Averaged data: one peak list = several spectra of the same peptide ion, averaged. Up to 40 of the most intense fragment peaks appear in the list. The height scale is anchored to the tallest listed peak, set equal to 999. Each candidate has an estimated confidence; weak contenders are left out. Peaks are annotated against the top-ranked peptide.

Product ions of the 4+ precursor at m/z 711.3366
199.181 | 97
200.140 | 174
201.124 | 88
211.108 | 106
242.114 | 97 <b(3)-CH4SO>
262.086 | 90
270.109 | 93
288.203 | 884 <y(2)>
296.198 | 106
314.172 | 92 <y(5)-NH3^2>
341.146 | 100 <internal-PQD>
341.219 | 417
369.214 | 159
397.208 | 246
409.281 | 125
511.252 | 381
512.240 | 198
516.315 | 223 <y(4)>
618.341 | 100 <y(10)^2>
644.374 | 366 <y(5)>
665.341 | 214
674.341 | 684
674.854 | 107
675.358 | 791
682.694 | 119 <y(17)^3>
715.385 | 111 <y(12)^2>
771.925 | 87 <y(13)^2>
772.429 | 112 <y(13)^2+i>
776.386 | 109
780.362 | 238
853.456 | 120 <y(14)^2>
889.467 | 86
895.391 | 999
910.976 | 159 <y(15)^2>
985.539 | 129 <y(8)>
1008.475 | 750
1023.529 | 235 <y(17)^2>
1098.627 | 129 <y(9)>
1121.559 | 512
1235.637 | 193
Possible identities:
  M(ox)ASENM(ox)TPQDYIGHHLNNLQLDLR (prob. 90%)
Mods: oxidation on M1 and oxidation on M6; Cleavages seen: 11 of 23; Protein match: ATP synthase subunit a (atpB, P0AB98); Organism: Escherichia coli; Residues whose order the peaks leave open: M1-T7, P8-Q9, G13-H14, N17-L19, L21-D22, L23-R24

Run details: Organism: Escherichia coli. Fragmentation technique: HCD.